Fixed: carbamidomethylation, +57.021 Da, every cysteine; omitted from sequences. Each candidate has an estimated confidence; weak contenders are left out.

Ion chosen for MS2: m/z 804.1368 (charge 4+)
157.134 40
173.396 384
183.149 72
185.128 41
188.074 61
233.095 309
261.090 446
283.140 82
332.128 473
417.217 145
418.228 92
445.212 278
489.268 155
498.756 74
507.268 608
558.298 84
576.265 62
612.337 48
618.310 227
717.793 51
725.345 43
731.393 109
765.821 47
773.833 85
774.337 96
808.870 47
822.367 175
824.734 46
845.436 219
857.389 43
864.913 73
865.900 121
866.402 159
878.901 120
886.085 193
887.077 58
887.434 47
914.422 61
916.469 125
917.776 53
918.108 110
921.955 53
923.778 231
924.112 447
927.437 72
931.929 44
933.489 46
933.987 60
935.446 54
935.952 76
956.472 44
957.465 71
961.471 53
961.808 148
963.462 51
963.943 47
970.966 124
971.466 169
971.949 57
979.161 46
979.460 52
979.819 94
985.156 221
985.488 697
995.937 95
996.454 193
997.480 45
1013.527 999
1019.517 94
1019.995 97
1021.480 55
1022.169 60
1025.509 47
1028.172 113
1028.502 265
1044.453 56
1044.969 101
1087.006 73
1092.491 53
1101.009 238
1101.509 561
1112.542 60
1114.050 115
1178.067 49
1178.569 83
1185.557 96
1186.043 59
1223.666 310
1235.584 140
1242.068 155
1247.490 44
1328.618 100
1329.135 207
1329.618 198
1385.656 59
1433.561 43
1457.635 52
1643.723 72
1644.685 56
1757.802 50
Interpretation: MEAIIWDEGMGDKFHTEPIPANLEAAAEK
Probability: 99%
Elemental formula: C142H217N35O46S2
Matched intensity: 65%
Backbone bonds with an ion: 18 of 28
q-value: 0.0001
Assigned peaks: y10 at 1013.527, y27^3+ M+1 at 985.488, y10^2+ at 507.268, b19^2+ M+1 at 1101.509, b3 at 332.128, y25^3+ M+1 at 924.112, b2 at 261.090, y12 at 1223.666, a2 at 233.095, b4 at 445.212, y28^3+ M+1 at 1028.502, b19^2+ at 1101.009, y25^3+ at 923.778, y6 at 618.310, y27^3+ at 985.156, y8 at 845.436, y24^3+ at 886.085, y5 at 489.268, b22^2+ at 1242.068, y26^3+ M+1 at 961.808, a4 at 417.217, y23^2+ at 1235.584, y9 at 916.469, y28^3+ at 1028.172, y7 at 731.393, y24^2+ at 1328.618, b17^2+ at 995.937, y19^2+ at 1019.517, y4 at 418.228, b5 at 558.298, y22^2+ M+1 at 1178.569, int(PAN) at 283.140, y10-17^2+ at 498.756, y17^2+ M+1 at 933.987, b18^2+ at 1044.453, y26^3+ at 961.471, b19-17^2+ at 1092.491, y22^2+ at 1178.067, y12^2+ at 612.337, y17^2+ at 933.489, int(AI) at 185.128, int(AI-28) at 157.134

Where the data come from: Sample species: Ferrimicrobium acidiphilum DSM 19497. Recorded for this sample: run type: fraction series; strain: DSM 19497; material: cells; fraction: basic reverse phase fraction 09. Peptides were generated by digestion with trypsin. Spectra were acquired by HCD fragmentation; the instrument was Orbitrap Fusion.